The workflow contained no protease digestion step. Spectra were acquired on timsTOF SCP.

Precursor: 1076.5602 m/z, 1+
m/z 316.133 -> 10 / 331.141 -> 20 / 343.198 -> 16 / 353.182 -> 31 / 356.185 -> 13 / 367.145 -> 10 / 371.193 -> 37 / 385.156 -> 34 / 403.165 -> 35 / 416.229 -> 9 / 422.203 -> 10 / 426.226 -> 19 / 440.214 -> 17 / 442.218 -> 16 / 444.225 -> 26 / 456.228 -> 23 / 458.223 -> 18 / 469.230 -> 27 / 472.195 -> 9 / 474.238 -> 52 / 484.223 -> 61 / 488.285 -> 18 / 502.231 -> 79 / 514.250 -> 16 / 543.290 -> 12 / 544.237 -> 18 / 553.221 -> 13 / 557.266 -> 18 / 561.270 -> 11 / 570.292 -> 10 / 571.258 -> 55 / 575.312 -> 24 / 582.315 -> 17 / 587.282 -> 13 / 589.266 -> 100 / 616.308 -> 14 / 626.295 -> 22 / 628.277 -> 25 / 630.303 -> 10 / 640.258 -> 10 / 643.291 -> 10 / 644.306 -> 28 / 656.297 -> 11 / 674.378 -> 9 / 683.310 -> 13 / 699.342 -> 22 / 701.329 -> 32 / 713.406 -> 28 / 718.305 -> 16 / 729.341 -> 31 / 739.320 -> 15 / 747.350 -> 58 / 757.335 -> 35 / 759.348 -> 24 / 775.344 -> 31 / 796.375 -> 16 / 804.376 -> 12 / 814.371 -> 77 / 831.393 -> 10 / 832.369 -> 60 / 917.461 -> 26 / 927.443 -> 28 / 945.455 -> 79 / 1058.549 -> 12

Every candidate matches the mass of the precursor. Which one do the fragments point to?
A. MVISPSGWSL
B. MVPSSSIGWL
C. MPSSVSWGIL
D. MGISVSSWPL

MPSSVSWGIL, choice C.

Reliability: confident
Interpreted peaks: 589.266 [b6+]; 502.231 [b5+]; 945.455 [b9+]; 814.371 [b8-H2O+]; 484.223 [b5-H2O+]; 832.369 [b8+]; 747.350 [a7+]; 571.258 [b6-H2O+]; 474.238 [a5+]; 371.193 [internal PSSV]; 757.335 [b7-H2O+]; 403.165 [b4+]; 775.344 [b7+]; 644.306 [internal PSSVSW]; 927.443 [b9-H2O+]; 444.225 [internal SWGI]; 917.461 [a9+]; 575.312 [y5+]; 331.141 [internal SWG]; 488.285 [y4+]; 458.223 [internal PSSVS]; 1058.549 [precursor-H2O+]; 804.376 [a8+]; 561.270 [a6+]; 316.133 [b3+]; 674.378 [y6+]